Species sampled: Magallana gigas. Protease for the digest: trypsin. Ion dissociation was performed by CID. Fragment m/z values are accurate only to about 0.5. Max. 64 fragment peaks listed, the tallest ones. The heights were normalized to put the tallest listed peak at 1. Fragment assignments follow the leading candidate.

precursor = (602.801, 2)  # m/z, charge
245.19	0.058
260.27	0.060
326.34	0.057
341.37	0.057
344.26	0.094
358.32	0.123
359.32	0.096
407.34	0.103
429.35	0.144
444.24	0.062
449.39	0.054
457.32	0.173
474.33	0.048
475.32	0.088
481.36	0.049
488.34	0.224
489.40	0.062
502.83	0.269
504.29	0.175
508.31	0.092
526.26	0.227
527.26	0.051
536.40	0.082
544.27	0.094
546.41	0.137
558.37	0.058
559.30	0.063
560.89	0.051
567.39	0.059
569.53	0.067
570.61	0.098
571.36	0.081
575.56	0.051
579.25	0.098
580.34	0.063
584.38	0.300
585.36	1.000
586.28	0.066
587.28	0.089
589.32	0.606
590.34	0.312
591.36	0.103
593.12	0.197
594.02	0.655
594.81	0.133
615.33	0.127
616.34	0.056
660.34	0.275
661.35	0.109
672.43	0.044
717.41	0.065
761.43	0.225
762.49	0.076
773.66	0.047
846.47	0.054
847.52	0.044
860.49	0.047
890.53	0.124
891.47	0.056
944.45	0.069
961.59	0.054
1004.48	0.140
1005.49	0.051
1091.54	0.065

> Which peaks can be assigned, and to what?
488.34 [y4] | 761.43 [y6] | 890.53 [y7] | 1004.48 [y8] | 502.83 [y8 2+] | 1091.54 [y9] | 546.41 [y9 2+] | 444.24 [b4] | 717.41 [b6] | 846.47 [b7] | 341.37 [y3-H2O] | 584.38 [y5-NH3] | 587.28 [b5-NH3] | 594.02 [prec-H2O 2+] | 489.40 [y4 iso1] | 762.49 [y6 iso1] | 891.47 [y7 iso1] | 1005.49 [y8 iso1]

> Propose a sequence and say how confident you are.
ISNEC[+57.0215]IELAR
Posterior probability: 99%

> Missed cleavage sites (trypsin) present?
No missed sites.

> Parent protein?
VPS37 C-terminal domain-containing protein (A0A8W8LBP8), residues 236 to 245 (shared; other genes: 1).